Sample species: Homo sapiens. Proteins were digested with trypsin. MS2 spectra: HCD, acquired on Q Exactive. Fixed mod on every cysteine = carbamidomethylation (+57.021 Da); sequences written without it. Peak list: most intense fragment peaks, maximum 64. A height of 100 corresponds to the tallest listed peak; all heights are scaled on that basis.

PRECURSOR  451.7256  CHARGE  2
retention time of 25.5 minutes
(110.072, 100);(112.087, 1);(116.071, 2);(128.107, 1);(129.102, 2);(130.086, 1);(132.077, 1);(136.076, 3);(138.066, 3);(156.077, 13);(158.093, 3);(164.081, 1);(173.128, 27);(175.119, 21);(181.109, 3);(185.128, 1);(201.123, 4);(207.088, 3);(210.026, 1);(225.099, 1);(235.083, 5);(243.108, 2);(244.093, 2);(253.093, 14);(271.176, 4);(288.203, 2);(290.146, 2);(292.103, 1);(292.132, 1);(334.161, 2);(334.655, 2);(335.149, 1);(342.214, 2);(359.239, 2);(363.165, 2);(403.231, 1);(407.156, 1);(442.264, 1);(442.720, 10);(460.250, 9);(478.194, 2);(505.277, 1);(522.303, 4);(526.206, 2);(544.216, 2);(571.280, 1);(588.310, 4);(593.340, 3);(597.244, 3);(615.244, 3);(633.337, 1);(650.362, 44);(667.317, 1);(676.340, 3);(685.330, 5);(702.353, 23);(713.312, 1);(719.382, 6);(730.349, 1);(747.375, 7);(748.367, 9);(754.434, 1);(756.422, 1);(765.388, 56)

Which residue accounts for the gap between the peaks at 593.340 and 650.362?
With a residue mass of 57.021, glycine (G) matches the gap of 57.022.

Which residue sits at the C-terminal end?
Arginine (R).

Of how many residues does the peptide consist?
Length: 8 residues.

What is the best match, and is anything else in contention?
1) HN[+0.9840]GAYALR, 99%

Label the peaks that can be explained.
110.072 [imm(H)] | 112.087 [imm(R-17)] | 136.076 [imm(Y)] | 158.093 [y1-17] | 175.119 [y1] | 185.128 [int AL] | 225.099 [a2] | 235.083 [b2-18] | 244.093 [int N[+0.9840]GA] | 253.093 [b2] | 271.176 [y2-17] | 288.203 [y2] | 292.103 [b3-18] | 342.214 [y3-17] | 359.239 [y3] | 363.165 [int GAYA] | 407.156 [int N[+0.9840]GAY] | 442.720 [precursor-18(2+)] | 505.277 [y4-17] | 522.303 [y4] | 526.206 [b5-18] | 544.216 [b5] | 593.340 [y5] | 597.244 [b6-18] | 633.337 [y6-17] | 650.362 [y6] | 748.367 [y7-17] | 765.388 [y7]